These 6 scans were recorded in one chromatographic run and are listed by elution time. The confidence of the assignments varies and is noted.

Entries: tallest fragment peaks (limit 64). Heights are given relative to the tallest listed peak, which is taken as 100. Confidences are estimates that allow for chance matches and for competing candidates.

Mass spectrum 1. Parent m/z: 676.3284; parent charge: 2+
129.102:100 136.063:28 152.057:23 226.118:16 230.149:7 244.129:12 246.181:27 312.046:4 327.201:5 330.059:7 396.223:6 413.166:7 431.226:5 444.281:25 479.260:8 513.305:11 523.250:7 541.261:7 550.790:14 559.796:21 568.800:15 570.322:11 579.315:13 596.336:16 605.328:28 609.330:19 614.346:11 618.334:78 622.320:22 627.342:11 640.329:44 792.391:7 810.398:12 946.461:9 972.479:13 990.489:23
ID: (pyro)-QSVDKVTS(ph)PTKV
Match probability: 95%
Other candidates: none
PTMs: cyclisation to pyroglutamate on the N-terminus and phosphorylation on S8
Molecular formula: C55H95N14O23P
Precursor mass error: -0.7 ppm
Neutral mass: 1350.642 Da
Peak annotations: 246.181: y_2; 327.201: internal PTK; 413.166: b_4; 444.281: y_4; 513.305: y_5-98; 523.250: b_5-18; 541.261: b_5; 568.800: b_11-98^2; 614.346: y_6-98; 622.320: b_6-18; 627.342: parent-98^2; 640.329: b_6; 810.398: b_8-98

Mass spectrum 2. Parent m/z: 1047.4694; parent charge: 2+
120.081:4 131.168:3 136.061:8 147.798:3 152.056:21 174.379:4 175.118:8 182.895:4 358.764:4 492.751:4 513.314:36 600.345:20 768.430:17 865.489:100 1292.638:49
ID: NSTGGTSVGWDS(ph)PPASPLQR
Match probability: 90%
Other candidates: none
PTMs: phosphorylation on S12
Molecular formula: C85H133N26O34P
Precursor mass error: +1.3 ppm
Neutral mass: 2092.924 Da
Peak annotations: 175.118: y_1; 513.314: y_4; 600.345: y_5; 768.430: y_7; 865.489: y_8; 1292.638: y_12-98

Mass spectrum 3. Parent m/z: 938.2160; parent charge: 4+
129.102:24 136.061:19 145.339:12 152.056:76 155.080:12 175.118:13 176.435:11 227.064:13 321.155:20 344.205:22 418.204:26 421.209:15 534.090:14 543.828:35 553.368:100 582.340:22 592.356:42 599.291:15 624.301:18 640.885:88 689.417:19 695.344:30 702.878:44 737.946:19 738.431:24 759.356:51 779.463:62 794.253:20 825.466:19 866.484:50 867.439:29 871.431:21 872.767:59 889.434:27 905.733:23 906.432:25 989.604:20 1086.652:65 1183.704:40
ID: KPSKYPLC(cam)SADAAVSTT(ph)PPGS(ph)PPPPPPLPEPPVLK
Match probability: 40%
Other candidates: KPSKYPLC(cam)SADAAVS(ph)TT(ph)PPGSPPPPPPLPEPPVLK (10%); KPSKYPLC(cam)SADAAVS(ph)TTPPGS(ph)PPPPPPLPEPPVLK (10%); KPSKYPLC(cam)SADAAVST(ph)TPPGS(ph)PPPPPPLPEPPVLK (10%); another sequence or form (30%)
Neutral mass: 3748.835 Da
Peak annotations (best match): 129.102: y_1-18; 155.080: internal PG; 421.209: internal PEPP; 543.828: y_10^2; 553.368: y_5; 592.356: y_11^2; 624.301: b_11^2; 640.885: y_12^2; 689.417: y_13^2; 695.344: b_13^2; 737.946: y_14^2; 779.463: y_7; 989.604: y_9; 1086.652: y_10; 1183.704: y_11

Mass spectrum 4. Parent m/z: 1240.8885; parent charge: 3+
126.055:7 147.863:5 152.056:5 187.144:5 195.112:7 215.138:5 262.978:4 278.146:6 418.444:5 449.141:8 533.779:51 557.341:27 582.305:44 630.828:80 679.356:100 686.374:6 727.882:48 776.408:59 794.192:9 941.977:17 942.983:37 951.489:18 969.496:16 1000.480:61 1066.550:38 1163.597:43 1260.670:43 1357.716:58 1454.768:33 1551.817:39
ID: TLGSQS(ph)FNTSDSAMLTPPSS(ph)PPPPPPPGEEPATLR
Match probability: 15%
Other candidates: TLGS(ph)QSFNTSDSAMLTPPSS(ph)PPPPPPPGEEPATLR (15%); T(ph)LGSQSFNTSDSAMLTPPSS(ph)PPPPPPPGEEPATLR (10%); TLGSQSFNTSDSAMLT(ph)PPSS(ph)PPPPPPPGEEPATLR (10%); another sequence or form (50%)
Neutral mass: 3719.644 Da
Peak annotations (best match): 187.144: a_2; 195.112: internal PP; 215.138: b_2; 449.141: internal PPSS(ph); 533.779: y_10^2; 557.341: y_5; 582.305: y_11^2; 630.828: y_12^2; 679.356: y_13^2; 686.374: y_6; 727.882: y_14^2; 776.408: y_15^2; 951.489: y_9-18; 969.496: y_9; 1000.480: y_19^2; 1066.550: y_10; 1163.597: y_11; 1260.670: y_12; 1357.716: y_13; 1454.768: y_14; 1551.817: y_15

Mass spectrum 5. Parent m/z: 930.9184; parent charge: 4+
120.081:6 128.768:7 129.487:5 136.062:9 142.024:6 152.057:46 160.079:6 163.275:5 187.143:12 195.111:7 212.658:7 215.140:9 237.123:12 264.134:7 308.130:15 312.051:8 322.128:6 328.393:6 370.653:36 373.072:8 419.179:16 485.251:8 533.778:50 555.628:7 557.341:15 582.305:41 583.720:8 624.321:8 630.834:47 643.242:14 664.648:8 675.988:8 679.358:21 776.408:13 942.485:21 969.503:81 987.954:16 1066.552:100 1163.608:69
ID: no reliable match
Neutral mass: 3719.644 Da

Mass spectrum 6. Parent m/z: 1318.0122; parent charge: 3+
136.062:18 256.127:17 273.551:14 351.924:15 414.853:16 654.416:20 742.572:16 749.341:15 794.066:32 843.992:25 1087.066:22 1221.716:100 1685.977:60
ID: SPASSSLPAFLPTTHS(ph)PPGPQQPPASLPGLTAQPLLSPK
Match probability: 30%
Other candidates: S(ph)PASSSLPAFLPTTHSPPGPQQPPASLPGLTAQPLLSPK (5%); SPASSS(ph)LPAFLPTTHSPPGPQQPPASLPGLTAQPLLSPK (5%); another sequence or form (60%)
Neutral mass: 3951.015 Da
Peak annotations (best match): 256.127: b_3; 654.416: y_6; 843.992: y_17^2; 1221.716: y_12

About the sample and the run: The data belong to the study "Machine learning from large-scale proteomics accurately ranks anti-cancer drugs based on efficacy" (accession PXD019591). The sample originates from Homo sapiens. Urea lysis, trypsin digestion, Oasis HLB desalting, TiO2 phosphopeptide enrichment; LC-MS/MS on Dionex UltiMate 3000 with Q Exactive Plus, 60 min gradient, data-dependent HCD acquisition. Protease for the digest: trypsin. The spectra were recorded on Q Exactive Plus.